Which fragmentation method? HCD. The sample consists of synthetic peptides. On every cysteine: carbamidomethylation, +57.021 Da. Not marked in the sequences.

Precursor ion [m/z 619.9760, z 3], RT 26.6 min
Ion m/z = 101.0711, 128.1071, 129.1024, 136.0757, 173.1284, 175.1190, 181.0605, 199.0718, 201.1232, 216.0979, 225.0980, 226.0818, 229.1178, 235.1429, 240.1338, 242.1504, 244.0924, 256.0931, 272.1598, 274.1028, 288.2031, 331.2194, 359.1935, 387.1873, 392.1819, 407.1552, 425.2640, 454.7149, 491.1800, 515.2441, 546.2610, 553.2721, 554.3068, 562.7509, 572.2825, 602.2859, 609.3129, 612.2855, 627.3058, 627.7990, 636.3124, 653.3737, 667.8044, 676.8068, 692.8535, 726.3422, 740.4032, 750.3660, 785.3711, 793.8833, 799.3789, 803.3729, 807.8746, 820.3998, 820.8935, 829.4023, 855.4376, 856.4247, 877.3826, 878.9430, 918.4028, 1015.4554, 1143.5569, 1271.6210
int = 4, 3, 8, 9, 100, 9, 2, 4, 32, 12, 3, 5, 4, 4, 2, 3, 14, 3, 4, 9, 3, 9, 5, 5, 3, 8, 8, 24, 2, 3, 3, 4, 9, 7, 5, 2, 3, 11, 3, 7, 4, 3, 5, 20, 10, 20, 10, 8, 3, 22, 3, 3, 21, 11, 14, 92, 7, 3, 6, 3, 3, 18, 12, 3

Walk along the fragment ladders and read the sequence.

The neutral mass is 1856.906 Da for the 3+ precursor at m/z 619.9760.

y-ion ladder, read starting at the C-terminus, from H2O plus a proton (19.018):
y1 175.1190: +156.1012 = R
y2 288.2031: +113.0841 = L/I
y3 425.2640: +137.0609 = H
y4 554.3068: +129.0428 = E
y5 653.3737: +99.0669 = V
y6 740.4032: +87.0295 = S
y7 855.4376: +115.0344 = D
y8 1015.4554: +160.0178 = C(+57.02)
y9 1143.5569: +128.1015 = K
y10 1271.6210: +128.0641 = Q
Beyond the last y ion, up to the whole peptide (MH+): 586.29 = a gap of unknown composition

The b-ion series, read from the N-terminus, with a start of 1.007 (one proton):
b2 201.1232: +200.1159 = perhaps L/I + S, or T + V (order unknown)
b3 272.1598: +71.0366 = A
b4 359.1935: +87.0337 = S

Between the cleavages of b 359.1935 and y 1271.6210, by the precursor mass: 228.11 = perhaps D + L/I, or E + V, or M + P (order unknown)

So far the sequence reads [200.1159 Da]AS[228.11 Da]QKCDSVEHLR, with masses in place of the unread parts. L is written for L/I.

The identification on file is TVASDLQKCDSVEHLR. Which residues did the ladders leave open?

TV accounts for the 200.1159 gap (calc. 200.116).
DL accounts for the 228.11 gap (calc. 228.111).
Its calculated mass is 1856.905 Da, and the precursor gives 1856.906.

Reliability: confident, 99%
What each peak is:
101.0711: imm Q
173.1284: a2
175.1190: y1
201.1232: b2
229.1178: internal-DL
242.1504: internal-LQ
256.0931: internal-ASD-H2O
272.1598: b3
274.1028: internal-ASD
288.2031: y2
359.1935: b4
387.1873: internal-ASDL
425.2640: y3
553.2721: y14^3
554.3068: y4
572.2825: y9^2
627.3058: y10-H2O^2
627.7990: y10-NH3^2
636.3124: y10^2
653.3737: y5
692.8535: y11^2
740.4032: y6
750.3660: y12^2
785.3711: y13-NH3^2
793.8833: y13^2
820.3998: y14-H2O^2
820.8935: y14-NH3^2
829.4023: y14^2
855.4376: y7
878.9430: y15^2
1015.4554: y8
1143.5569: y9
1271.6210: y10